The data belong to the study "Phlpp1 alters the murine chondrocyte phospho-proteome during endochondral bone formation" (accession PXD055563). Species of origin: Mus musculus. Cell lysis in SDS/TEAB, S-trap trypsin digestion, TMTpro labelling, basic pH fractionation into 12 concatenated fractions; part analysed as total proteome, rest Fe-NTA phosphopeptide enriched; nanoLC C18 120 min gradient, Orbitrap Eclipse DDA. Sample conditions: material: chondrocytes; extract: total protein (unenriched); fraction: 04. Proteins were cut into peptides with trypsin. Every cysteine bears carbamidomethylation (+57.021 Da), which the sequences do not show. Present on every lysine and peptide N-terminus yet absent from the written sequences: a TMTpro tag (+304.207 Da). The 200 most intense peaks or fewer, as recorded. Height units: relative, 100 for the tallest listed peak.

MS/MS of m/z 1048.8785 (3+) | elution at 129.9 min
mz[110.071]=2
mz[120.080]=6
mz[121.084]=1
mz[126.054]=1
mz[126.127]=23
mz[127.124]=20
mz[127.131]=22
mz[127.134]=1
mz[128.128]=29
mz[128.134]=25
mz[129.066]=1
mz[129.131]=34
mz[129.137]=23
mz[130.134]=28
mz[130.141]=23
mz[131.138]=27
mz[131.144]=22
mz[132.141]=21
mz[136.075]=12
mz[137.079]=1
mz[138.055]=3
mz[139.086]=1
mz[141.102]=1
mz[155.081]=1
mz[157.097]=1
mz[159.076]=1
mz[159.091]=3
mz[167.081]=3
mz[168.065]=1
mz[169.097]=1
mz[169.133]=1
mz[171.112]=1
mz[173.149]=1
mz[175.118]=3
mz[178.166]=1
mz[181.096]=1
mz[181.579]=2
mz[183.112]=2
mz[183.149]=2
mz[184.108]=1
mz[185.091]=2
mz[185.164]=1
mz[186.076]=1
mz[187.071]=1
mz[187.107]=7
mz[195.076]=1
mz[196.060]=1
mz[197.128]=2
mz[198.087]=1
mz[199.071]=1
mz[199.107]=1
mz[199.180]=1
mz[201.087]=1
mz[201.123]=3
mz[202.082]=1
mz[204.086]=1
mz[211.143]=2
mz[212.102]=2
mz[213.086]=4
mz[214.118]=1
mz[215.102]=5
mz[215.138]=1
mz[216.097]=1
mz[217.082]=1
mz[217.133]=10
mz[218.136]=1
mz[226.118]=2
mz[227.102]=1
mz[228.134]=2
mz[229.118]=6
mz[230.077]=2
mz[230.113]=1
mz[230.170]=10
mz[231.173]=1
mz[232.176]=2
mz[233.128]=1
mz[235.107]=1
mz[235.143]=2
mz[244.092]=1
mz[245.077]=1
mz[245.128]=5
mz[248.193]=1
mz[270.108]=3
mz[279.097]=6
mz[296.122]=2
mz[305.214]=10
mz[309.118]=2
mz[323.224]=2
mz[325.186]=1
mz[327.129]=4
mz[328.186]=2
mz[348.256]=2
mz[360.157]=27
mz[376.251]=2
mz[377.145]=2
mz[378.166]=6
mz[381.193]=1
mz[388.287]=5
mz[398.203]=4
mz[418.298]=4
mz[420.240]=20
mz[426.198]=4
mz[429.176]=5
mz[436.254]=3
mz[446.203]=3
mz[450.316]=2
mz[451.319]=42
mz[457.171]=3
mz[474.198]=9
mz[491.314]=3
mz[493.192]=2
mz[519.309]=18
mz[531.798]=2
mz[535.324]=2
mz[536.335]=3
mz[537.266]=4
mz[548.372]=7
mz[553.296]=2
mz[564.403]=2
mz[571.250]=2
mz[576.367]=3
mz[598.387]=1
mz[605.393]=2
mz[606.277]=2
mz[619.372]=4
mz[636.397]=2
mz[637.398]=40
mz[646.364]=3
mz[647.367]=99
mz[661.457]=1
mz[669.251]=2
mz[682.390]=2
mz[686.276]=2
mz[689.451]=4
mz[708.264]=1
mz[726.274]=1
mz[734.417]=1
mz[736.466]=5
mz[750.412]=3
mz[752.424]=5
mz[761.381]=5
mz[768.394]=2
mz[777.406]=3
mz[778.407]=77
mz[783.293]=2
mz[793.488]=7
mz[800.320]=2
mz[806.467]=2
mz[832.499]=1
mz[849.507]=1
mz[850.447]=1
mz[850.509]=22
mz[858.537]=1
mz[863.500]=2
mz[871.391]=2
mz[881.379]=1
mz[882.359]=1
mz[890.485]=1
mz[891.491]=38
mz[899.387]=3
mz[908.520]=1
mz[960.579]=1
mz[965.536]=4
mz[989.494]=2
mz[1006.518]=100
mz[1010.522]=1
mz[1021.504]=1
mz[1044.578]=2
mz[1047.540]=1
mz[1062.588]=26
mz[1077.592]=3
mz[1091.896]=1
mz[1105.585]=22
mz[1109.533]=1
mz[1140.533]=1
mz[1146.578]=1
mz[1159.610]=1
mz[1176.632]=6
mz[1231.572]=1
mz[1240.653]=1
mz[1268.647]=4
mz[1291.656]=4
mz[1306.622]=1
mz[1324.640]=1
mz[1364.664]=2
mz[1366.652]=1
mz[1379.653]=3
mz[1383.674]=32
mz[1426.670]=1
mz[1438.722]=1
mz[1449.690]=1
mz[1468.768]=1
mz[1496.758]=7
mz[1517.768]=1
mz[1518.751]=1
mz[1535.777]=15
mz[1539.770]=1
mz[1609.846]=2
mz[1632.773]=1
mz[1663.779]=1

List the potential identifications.
DVQMLDVYDLIPFDNPDGGVWK (0.99)

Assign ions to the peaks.
451.32: y1 | 637.40: y2 | 736.47: y3 | 793.49: y4 | 850.51: y5 | 965.54: y6 | 1062.59: y7 | 531.80: y7++ | 1176.63: y8 | 1291.66: y9 | 1438.72: y10 | 1535.78: y11 | 768.39: y11++ | 420.24: b1 | 519.31: b2 | 647.37: b3 | 778.41: b4 | 891.49: b5 | 1006.52: b6 | 1105.59: b7 | 1268.65: b8 | 1383.67: b9 | 1496.76: b10 | 1609.85: b11 | 1044.58: y7-H2O | 1159.61: y8-NH3 | 1517.77: y11-H2O | 1518.75: y11-NH3 | 761.38: b4-NH3 | 989.49: b6-NH3 | 1366.65: b9-NH3 | 491.31: a2 | 619.37: a3 | 750.41: a4 | 863.50: a5 | 1077.59: a7 | 1240.65: a8 | 1468.77: a10 | 157.10: internal GV | 183.15: internal IP-CO | 184.11: internal NP-CO | 185.09: internal PD-CO | 187.11: internal DV-CO | 201.12: internal LD-CO | 202.08: internal DN-CO | 211.14: internal IP | 212.10: internal NP | 213.09: internal PD | 214.12: internal GGV | 215.10: internal DV | 217.13: internal PF-CO | 228.13: internal VQ | 229.12: internal LD | 230.08: internal DN | 245.13: internal PF | 270.11: internal PDG | 279.10: internal YD | 327.13: internal DNP | 328.19: internal LDV | 360.16: internal MLD | 377.15: internal FDN | 378.17: internal DVY | 426.20: internal PDGGV | 474.20: internal PFDN | 493.19: internal DVYD | 571.25: internal PFDNP | 686.28: internal PFDNPD | 120.08: immonium F | 136.08: immonium Y | 159.09: immonium W | 305.21: cleaved tag | 126.13: tag reporter | 127.12: tag reporter | 127.13: tag reporter | 127.13: tag reporter | 128.13: tag reporter | 128.13: tag reporter | 129.13: tag reporter | 129.14: tag reporter | 130.13: tag reporter | 130.14: tag reporter | 131.14: tag reporter | 131.14: tag reporter | 132.14: tag reporter | 121.08: immonium F isotope | 137.08: immonium Y isotope | 218.14: internal PF-CO isotope

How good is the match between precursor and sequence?
With a calculated m/z of 1048.8784, the error comes to +0.1 ppm.